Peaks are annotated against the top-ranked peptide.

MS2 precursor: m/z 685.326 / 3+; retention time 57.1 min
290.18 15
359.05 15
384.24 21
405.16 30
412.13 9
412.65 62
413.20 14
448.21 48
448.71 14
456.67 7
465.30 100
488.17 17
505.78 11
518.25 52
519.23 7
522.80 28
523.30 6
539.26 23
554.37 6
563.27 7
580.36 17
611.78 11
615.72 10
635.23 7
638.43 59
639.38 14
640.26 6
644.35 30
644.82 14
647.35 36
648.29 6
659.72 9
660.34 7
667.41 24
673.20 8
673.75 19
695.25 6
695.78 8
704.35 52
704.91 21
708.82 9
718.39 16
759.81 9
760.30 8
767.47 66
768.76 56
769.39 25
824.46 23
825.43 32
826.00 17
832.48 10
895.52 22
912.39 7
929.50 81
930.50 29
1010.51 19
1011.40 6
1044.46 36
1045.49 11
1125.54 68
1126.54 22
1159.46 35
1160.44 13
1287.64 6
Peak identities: 290.18 -> y2; 405.16 -> y3; 518.25 -> y4; 647.35 -> y5; 718.39 -> y6; 832.48 -> y7; 929.50 -> y8; 465.30 -> y8++; 1044.46 -> y9; 522.80 -> y9++; 1159.46 -> y10; 580.36 -> y10++; 615.72 -> y11++; 1287.64 -> y12; 644.35 -> y12++; 708.82 -> y13++; 539.26 -> b2; 638.43 -> b3; 767.47 -> b4; 384.24 -> b4++; 824.46 -> b5; 895.52 -> b6; 448.21 -> b6++; 1010.51 -> b7; 505.78 -> b7++; 1125.54 -> b8; 563.27 -> b8++; 611.78 -> b9++; 704.35 -> b11++; 768.76 -> b12++; 825.43 -> b13++; 912.39 -> y8-NH3; 635.23 -> y12-H2O++; 554.37 -> b8-H2O++; 695.25 -> b11-H2O++; 519.23 -> y4 isotope; 639.38 -> b3 isotope; 648.29 -> y5 isotope; 930.50 -> y8 isotope; 1011.40 -> b7 isotope; 1045.49 -> y9 isotope; 1126.54 -> b8 isotope; 1160.44 -> y10 isotope
Match: (+304.21)-AYVEGADDPNAELDDR [almost certain, 99%]
Calculated monoisotopic mass: 2052.9561 Da | Cleavages seen: 13 of 15 | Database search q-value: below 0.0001 | Species: Streptomyces formicae | Precursor neutral mass: 2052.956 Da

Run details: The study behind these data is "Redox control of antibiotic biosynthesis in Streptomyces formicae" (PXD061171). The sample material stems from Streptomyces formicae. Sample details: material: whole-cell biomass; medium: SFM agar; time: 5 days growth. Proteolysis: trypsin. Recorded with CID fragmentation (instrument: Orbitrap Eclipse). Low-resolution MS/MS; allow 0.5 m/z on fragment masses.